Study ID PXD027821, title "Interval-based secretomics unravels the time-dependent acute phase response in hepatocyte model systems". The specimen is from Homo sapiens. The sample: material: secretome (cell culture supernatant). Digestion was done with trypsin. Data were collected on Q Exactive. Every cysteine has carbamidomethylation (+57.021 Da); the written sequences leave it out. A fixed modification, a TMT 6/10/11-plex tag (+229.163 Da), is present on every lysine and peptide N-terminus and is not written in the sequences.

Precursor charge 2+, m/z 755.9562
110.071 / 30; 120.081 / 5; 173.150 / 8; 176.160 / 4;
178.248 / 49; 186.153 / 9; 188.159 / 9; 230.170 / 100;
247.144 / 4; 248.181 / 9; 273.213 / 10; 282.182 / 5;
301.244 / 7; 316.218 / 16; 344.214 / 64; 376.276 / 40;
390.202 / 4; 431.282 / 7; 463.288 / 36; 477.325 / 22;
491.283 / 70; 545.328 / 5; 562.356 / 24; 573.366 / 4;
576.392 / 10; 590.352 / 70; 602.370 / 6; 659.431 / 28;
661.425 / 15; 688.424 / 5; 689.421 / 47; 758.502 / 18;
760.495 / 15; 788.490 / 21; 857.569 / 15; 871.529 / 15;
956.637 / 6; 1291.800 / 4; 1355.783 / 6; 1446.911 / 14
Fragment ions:
* 376.28 = y1
* 477.33 = y2
* 576.39 = y3
* 344.21 = b1
* 491.28 = b2
* 590.35 = b3
* 689.42 = b4
* 788.49 = b5
* 659.43 = y4-64
* 758.50 = y5-64
* 857.57 = y6-64
* 956.64 = y7-64
* 871.53 = b6-64
* 316.22 = a1
* 463.29 = a2
* 562.36 = a3
* 661.43 = a4
* 760.50 = a5
* 247.14 = internal FV
* 120.08 = imm(F)
* 230.17 = cleaved tag
Assignment: NFVVVM[Oxidation]VTK
Posterior probability: 99%
Mods: oxidation on M6
Theoretical neutral mass: 1509.8995 Da
Share of listed intensity explained: 77%
Bonds covered: 8 of 8
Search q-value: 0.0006
Observed mass: 1509.898 Da